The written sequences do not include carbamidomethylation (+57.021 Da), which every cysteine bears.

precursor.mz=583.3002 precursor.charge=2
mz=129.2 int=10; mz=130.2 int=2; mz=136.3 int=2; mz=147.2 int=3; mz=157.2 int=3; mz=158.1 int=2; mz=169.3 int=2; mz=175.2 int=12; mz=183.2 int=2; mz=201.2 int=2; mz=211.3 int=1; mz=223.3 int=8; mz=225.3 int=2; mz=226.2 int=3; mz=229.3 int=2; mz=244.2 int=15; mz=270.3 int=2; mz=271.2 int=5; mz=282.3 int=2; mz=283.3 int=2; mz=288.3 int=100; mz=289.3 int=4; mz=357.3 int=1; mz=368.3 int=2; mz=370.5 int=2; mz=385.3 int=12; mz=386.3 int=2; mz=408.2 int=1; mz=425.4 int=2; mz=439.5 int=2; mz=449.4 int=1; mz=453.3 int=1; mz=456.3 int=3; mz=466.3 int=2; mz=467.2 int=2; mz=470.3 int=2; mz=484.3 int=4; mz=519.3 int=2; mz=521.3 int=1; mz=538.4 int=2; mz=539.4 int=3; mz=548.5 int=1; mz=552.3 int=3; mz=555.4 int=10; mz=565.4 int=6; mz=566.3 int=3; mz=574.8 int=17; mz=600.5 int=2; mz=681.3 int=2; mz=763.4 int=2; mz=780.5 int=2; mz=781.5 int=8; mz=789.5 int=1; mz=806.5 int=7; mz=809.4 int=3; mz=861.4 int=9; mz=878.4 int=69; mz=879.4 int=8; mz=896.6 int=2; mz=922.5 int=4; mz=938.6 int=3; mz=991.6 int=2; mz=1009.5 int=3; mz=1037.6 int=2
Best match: RIDASGYDIR, 99%
Formula: C49H80N16O17
Calculated monoisotopic mass: 1164.5887 Da
Precursor error: -2.5 ppm
Explained intensity: 60%
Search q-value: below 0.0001
Annotation: y2 = 288.3; b8 = 878.4; y1 = 175.2; b3 = 385.3; a1 = 129.2; b8-NH3 = 861.4; y7 = 781.5; y2-NH3 = 271.2; b4 = 456.3; y4 = 566.3; y9 = 1009.5; y1-H2O = 157.2; y8 = 896.6; b6 = 600.5; b3-NH3 = 368.3; a3 = 357.3

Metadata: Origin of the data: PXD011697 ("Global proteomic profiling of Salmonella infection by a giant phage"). The sample was taken from Salmonella phage SPN3US. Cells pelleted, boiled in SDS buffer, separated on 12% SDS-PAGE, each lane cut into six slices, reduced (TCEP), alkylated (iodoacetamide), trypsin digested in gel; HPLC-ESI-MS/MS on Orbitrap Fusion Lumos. Recorded for this sample: material: cells; medium: M9CA medium with glucose. Protein cleavage by trypsin. MS used: Orbitrap Fusion Lumos. Fragment tolerance: 0.5 m/z.